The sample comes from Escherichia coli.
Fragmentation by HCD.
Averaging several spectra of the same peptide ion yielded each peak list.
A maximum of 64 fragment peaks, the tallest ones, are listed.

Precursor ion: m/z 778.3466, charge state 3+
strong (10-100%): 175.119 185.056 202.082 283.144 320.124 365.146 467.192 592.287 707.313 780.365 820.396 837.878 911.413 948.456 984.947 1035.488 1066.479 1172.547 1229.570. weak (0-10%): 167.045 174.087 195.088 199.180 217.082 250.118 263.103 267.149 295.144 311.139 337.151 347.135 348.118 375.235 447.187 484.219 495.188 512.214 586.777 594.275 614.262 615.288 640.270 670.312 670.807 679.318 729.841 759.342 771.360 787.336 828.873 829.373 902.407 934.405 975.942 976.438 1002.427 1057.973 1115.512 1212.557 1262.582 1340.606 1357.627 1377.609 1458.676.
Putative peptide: SNYFFDTTQGHSQIN(deam)GC(cam)TVR
Posterior probability: 99%
Mods: deamidation on N15 and carbamidomethylation on C17 | Elemental formula: C99H145N29O35S | Calculated monoisotopic mass: 2332.0179 Da | Explained intensity: 87% | Cleavages seen: 16 of 19 | Protein match: Tryptophanase (tnaA, P0A853) | Organism: Escherichia coli
What each peak is:
174.087 a2
175.119 y1
185.056 b2-NH3
195.088 internal-GH
202.082 b2
217.082 internal-DT
263.103 internal-FD
267.149 internal-FF-CO
283.144 internal-YF-CO
295.144 internal-FF
311.139 internal-YF
337.151 a3
347.135 b3-H2O
348.118 b3-NH3
365.146 b3
375.235 y3
484.219 a4
495.188 b4-NH3
512.214 b4
586.777 y10++
592.287 y5
615.288 y11++
670.312 y12-H2O++
670.807 y12-NH3++
679.318 y12++
707.313 y6
729.841 y13++
771.360 y14-H2O++
780.365 y14++
820.396 y7
828.873 y15-H2O++
829.373 y15-NH3++
837.878 y15++
902.407 y16-H2O++
911.413 y16++
948.456 y8
975.942 y17-H2O++
976.438 y17-H2O++ isotope
984.947 y17++
1035.488 y9
1057.973 y18-NH3++
1066.479 y18++
1172.547 y10
1229.570 y11
1340.606 y12-NH3
1357.627 y12
1458.676 y13